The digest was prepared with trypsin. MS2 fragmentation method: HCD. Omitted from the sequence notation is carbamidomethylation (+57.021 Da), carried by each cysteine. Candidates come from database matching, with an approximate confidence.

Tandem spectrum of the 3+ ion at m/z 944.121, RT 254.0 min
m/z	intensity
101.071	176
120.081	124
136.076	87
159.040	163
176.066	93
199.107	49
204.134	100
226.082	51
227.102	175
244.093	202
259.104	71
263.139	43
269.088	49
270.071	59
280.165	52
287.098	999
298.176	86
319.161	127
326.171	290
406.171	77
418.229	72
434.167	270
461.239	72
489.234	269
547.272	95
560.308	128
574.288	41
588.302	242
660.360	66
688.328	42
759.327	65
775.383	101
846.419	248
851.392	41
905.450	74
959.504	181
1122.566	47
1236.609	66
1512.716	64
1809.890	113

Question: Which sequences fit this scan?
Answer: [+43.0058]-DQFPEVYVPTVFENYIADIEVDGK
Probability: 99%

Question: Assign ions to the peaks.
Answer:
mz,ion
101.071,imm. Q
120.081,imm. F
136.076,imm. Y
159.040,b1
199.107,internal PT
204.134,y2
226.082,internal EN-H2O
227.102,internal PE
244.093,internal EN
259.104,a2
263.139,internal VY
269.088,b2-H2O
270.071,b2-NH3
280.165,internal VPT-H2O
287.098,b2
298.176,internal VPT
319.161,y3
326.171,internal PEV
406.171,a3
418.229,y4
434.167,b3
461.239,internal YVPT
489.234,internal PEVY
547.272,y5
574.288,internal PTVFE
588.302,internal PEVYV
660.360,y6
688.328,internal PTVFEN
759.327,b6
775.383,y7
846.419,y8
905.450,y16++
959.504,y9
1122.566,y10
1236.609,y11
1512.716,y13
1809.890,y16

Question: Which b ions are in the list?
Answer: b1, b2, b3 and b6.

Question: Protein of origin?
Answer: Rho-related GTP-binding protein RhoC (RHOC, P08134), residues 28 to 51.